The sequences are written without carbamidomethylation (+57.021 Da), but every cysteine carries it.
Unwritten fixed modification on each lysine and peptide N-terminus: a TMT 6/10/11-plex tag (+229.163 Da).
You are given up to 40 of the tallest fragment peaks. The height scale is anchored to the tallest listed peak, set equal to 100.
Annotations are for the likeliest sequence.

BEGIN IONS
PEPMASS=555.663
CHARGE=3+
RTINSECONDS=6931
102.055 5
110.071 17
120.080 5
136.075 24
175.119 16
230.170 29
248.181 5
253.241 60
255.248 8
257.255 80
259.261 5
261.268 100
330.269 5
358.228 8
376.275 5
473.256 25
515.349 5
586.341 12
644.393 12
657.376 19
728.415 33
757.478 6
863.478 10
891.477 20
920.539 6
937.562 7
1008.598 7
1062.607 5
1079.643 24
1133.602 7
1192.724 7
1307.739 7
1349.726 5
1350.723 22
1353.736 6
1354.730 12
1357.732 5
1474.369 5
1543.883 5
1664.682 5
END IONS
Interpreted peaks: [(175.119, "y1 +R"), (937.562, "y5"), (1008.598, "y6 +A"), (1079.643, "y7 +A"), (1192.724, "y8 +I"), (1307.739, "y9 +D"), (358.228, "b1 +Q"), (473.256, "b2 +D"), (586.341, "b3 +I"), (657.376, "b4 +A"), (728.415, "b5 +A"), (891.477, "b6 +Y"), (1133.602, "b8 +IE"), (515.349, "y2-NH3"), (644.393, "y3-NH3"), (757.478, "y4-NH3"), (920.539, "y5-NH3"), (1062.607, "y7-NH3"), (863.478, "a6"), (102.055, "immonium E"), (136.075, "immonium Y"), (230.170, "tag ion")]
Peptide call: QDIAAYIEKR (almost certain)
Modifications: only the fixed ones
Calculated mass: 1663.9663 Da
Backbone bonds with an ion: 8 of 9
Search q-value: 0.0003
Source protein: alanine transaminase (MGAL_10B047857, A0A8B6EIW3)
Precursor neutral mass: 1663.967 Da
Stretches of unproven order: I7-E8

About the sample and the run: Biological source: Mytilus galloprovincialis. Gill proteins extracted in urea/thiourea/CHAPS, pooled (4 gills), acetone-precipitated, reduced, alkylated, trypsin-digested, TMT6plex-labelled, high-pH reversed-phase fractionated (8 fractions); nanoLC-MS/MS on an LTQ Orbitrap Elite. Recorded for this sample: run type: fraction series; material: gills; mixed conditions: control, solvent control (acetone) and TDCPP 10 µg/L at 7 and 28 days; extract: high pH reversed-phase peptide fraction; fraction: fraction 5. The digest was prepared with trypsin. Measurements were performed with LTQ Orbitrap Elite as the instrument.